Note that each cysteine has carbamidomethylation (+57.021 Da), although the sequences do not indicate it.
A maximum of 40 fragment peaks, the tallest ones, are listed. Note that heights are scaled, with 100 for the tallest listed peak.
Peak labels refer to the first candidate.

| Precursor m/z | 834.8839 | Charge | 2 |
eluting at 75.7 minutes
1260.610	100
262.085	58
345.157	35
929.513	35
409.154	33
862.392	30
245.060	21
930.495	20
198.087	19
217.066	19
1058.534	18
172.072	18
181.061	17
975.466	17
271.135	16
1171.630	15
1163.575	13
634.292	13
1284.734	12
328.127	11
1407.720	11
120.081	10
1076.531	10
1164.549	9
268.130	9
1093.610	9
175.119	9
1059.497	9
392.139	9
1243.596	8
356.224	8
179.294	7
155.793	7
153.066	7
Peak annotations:
175.119  y(1) +R
862.392  y(7)
975.466  y(8) +L
1076.531  y(9) +T
1163.575  y(10) +S
1260.610  y(11) +P
262.085  b(2) +M(ox)N
409.154  b(3) +F
1059.497  y(9)-NH3
1243.596  y(11)-NH3
198.087  b(2)-CH4SO
245.060  b(2)-NH3
345.157  b(3)-CH4SO
172.072  int. GN
120.081  immonium F
Proposed sequence: M(ox)NFPSTLGGNWSWR
Confidence: firm, 99%
Could also be: none close
Elemental formula: C75H105N21O21S; Calculated mass: 1667.7515 Da; Matched intensity: 61%; Backbone bonds with an ion: 7 of 13; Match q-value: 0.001; Protein: 4-alpha-glucanotransferase (malQ, P0A3Q0); Location: 459-472; Species: Streptococcus pneumoniae

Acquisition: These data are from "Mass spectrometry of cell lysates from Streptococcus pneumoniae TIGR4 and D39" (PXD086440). The study's record names Streptococcus pneumoniae TIGR4 and Streptococcus pneumoniae D39. Sample conditions: strain: TIGR4; genotype: wild type; material: cell lysate; extract: size-exclusion fractions 4-5, >10 kDa, SDS-PAGE band. The protease used was trypsin. The experiment used Q Exactive HF as its mass spectrometer.